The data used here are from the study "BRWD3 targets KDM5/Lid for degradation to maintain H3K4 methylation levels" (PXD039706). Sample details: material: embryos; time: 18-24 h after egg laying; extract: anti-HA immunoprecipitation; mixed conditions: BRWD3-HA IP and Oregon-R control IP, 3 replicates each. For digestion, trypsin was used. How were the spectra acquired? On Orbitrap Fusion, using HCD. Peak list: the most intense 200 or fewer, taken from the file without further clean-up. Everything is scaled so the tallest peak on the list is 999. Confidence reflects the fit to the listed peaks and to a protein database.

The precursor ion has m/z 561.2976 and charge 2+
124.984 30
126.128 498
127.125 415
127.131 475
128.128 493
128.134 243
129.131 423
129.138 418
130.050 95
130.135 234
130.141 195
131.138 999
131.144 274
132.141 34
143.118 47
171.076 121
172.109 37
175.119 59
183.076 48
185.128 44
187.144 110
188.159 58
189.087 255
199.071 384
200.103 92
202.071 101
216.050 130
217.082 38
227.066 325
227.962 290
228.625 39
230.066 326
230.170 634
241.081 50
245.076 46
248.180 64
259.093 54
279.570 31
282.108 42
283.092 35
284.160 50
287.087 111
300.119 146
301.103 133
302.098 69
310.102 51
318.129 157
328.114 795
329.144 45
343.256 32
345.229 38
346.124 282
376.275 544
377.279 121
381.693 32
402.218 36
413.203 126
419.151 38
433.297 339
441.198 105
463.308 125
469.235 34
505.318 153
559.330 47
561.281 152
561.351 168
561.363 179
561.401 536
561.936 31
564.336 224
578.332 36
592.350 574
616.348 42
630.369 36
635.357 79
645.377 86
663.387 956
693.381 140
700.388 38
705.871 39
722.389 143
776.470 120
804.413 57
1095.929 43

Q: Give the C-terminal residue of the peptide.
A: K = lysine.

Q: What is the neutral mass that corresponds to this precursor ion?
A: The expression (m/z − 1.00728) × 2 evaluates to 1120.581 Da.

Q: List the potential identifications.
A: [Acetyl]-SDTIASEK[TMT6plex]
Assignment confidence: 0.99

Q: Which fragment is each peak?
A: 126.128 = reporter, 127.125 = reporter, 127.131 = reporter, 128.128 = reporter, 128.134 = reporter, 129.131 = reporter, 129.138 = reporter, 130.135 = reporter, 130.141 = reporter, 131.138 = reporter, 131.144 = reporter, 132.141 = reporter isotope, 185.128 = int. IA, 217.082 = a2, 227.066 = b2-H2O, 230.170 = whole tag, 245.076 = b2, 318.129 = a3, 328.114 = b3-H2O, 346.124 = b3, 376.275 = y1, 377.279 = y1 isotope, 441.198 = b4-H2O, 505.318 = y2, 592.350 = y3, 645.377 = y4-H2O, 663.387 = y4, 776.470 = y5

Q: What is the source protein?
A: GH03748p1 (Dmel\CG42353, Q9VXJ7), residues 2 to 9.